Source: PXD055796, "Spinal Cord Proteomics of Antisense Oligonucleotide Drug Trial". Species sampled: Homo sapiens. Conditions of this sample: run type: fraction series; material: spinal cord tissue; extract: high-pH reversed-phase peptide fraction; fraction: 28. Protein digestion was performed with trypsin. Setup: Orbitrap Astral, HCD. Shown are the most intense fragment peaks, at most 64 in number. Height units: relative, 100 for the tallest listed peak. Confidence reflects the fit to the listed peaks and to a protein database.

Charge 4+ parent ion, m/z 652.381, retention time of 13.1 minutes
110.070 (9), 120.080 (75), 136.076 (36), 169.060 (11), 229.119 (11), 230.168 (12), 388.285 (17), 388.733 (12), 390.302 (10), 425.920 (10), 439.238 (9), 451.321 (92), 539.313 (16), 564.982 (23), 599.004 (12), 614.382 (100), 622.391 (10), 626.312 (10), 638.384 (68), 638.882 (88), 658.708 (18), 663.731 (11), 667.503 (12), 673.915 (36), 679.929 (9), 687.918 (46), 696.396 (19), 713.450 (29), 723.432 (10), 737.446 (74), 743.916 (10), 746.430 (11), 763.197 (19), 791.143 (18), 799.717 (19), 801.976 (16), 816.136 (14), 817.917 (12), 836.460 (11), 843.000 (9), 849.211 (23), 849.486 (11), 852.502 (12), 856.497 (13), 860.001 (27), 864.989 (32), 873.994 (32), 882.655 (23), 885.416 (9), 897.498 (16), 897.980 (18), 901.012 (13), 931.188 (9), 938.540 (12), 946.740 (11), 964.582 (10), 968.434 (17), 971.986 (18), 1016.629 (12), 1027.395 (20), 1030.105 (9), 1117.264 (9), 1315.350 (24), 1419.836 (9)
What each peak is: 451.321 = y1; 614.382 = y2; 713.450 = y3; 696.396 = b3; 638.384 = b5++; 687.918 = b6++; 737.446 = b7++; 801.976 = b8++; 873.994 = b10++; 864.989 = b10-H2O++; 938.540 = b11-H2O++; 229.119 = LD internal; 120.080 = imm(F); 136.076 = imm(Y); 638.882 = b5++ iso1
Peptide call: (tmtpro)-YLDFK(tmtpro)VVEGSFVYK(tmtpro) [secure]
Mods: a TMTpro tag on the N-terminus, a TMTpro tag on K5 and a TMTpro tag on K14
Calculated mass: 2605.4977 Da
Intensity explained: 51%
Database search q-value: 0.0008
Protein's organism: Homo sapiens
Observed mass: 2605.495 Da
Residues whose order the peaks leave open: Y1-D3, F4-K5, G9-S10